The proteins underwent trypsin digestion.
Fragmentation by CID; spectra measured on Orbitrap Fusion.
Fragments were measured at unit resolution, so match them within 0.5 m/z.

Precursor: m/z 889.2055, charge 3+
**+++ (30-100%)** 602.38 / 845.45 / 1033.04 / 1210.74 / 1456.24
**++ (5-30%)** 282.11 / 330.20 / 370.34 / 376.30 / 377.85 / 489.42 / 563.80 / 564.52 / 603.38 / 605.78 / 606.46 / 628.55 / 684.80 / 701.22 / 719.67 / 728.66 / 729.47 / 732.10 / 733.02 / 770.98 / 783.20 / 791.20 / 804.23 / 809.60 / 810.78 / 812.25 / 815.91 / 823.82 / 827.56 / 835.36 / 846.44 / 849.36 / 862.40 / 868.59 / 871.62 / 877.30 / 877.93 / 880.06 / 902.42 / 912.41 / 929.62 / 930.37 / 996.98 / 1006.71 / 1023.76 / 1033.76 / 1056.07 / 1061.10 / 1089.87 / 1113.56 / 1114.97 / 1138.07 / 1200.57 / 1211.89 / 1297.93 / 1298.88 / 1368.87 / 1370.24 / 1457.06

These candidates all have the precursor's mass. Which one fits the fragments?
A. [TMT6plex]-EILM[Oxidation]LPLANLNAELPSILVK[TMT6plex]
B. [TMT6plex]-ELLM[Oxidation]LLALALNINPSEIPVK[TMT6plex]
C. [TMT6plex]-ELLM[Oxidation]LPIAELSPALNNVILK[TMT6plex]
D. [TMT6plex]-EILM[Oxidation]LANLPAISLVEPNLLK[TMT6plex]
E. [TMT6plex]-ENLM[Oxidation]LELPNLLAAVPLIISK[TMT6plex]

Choose C, [TMT6plex]-ELLM[Oxidation]LPIAELSPALNNVILK[TMT6plex].

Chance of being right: 0.99
Annotation:
m/z 376.30: y1
m/z 489.42: y2
m/z 602.38: y3
m/z 603.38: y3+i
m/z 684.80: b10^2
m/z 719.67: b11-18^2
m/z 728.66: b11^2
m/z 827.56: b5-18
m/z 845.45: b5
m/z 846.44: b5+i
m/z 862.40: y14^2
m/z 912.41: y6-17
m/z 929.62: y6
m/z 1023.76: b17-18^2
m/z 1033.04: b17^2
m/z 1113.56: y8
m/z 1210.74: y9
m/z 1211.89: y9+i
m/z 1297.93: y10
m/z 1368.87: b10